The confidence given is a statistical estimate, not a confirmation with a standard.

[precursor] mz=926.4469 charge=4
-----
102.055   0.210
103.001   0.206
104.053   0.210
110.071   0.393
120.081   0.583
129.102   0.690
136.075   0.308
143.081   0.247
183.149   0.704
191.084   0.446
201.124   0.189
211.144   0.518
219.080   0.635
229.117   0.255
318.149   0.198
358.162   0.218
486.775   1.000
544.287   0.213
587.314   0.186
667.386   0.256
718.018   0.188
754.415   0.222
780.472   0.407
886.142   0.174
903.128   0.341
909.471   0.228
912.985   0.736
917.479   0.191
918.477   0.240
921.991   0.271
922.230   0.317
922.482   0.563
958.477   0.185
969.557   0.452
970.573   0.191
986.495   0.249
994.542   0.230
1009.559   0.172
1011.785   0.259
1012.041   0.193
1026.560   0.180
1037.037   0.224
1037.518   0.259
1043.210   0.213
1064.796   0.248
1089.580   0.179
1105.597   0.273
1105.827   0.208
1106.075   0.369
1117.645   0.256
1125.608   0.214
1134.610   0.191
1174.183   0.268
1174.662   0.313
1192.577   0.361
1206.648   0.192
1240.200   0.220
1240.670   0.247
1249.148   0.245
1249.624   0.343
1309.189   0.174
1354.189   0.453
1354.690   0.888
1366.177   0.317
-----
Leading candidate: SMVEEFSDAPILGELIHGQDYMDMDVLLERLH
How sure: 60%
Alternatives: none in contention
Annotation:
ion	m/z
y(23)^2+ isotope	1354.690
b(2)	219.080
immonium F	120.081
y(23)^2+	1354.189
a(2)	191.084
y(6)	780.472
immonium H	110.071
y(20)^2+	1192.577
y(23)^3+	903.128
immonium Y	136.075
y(5)	667.386
internal-VEE	358.162
y(9)	1125.608
immonium E	102.055
immonium M	104.053
b(3)	318.149

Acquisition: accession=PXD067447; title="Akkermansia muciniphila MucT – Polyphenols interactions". The biological source of the sample is Akkermansia muciniphila ATCC BAA-835. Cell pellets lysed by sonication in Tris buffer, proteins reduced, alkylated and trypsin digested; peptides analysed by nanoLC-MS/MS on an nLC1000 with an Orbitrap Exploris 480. The proteins underwent trypsin digestion. Spectra were acquired by HCD fragmentation; the instrument was Orbitrap Exploris 480.